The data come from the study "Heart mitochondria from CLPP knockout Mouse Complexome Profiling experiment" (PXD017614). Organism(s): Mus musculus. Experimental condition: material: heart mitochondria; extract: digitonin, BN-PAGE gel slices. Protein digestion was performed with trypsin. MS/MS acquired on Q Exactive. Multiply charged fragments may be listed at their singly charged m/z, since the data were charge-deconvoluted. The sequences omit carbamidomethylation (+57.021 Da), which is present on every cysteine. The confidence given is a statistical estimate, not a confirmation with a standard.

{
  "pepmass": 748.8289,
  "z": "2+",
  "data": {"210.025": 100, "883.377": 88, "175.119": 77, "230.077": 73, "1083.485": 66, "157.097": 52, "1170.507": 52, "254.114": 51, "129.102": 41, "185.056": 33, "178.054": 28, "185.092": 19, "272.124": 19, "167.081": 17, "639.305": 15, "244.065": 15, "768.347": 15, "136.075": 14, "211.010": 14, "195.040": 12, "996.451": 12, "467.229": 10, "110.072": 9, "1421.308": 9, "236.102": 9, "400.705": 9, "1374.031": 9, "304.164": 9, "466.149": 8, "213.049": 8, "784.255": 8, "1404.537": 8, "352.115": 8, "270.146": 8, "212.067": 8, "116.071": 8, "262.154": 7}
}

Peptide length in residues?
Length: 13 residues.

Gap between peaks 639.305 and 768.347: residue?
The observed gap, 129.042, agrees with the residue mass of glutamate (E), 129.043.

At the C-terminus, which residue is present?
It is arginine (R).

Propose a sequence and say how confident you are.
DNPSSLDETAYER
Certainty: 99%

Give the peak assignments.
y(7)	883.377
y(1)	175.119
b(2)	230.077
y(9)	1083.485
int. PS-28	157.097
y(10)	1170.507
int. PSS-18	254.114
int. PS	185.092
int. PSS	272.124
int. PS-18	167.081
y(5)	639.305
y(6)	768.347
Y immonium	136.075
y(8)	996.451
y(3)	467.229
y(2)	304.164
b(2)-17	213.049
b(2)-18	212.067

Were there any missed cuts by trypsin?
No site was missed.

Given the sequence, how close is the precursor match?
The computed m/z is 748.8286; the error is therefore +0.4 ppm.

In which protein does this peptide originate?
Frataxin, mitochondrial (Fxn, O35943), residues 82 to 94.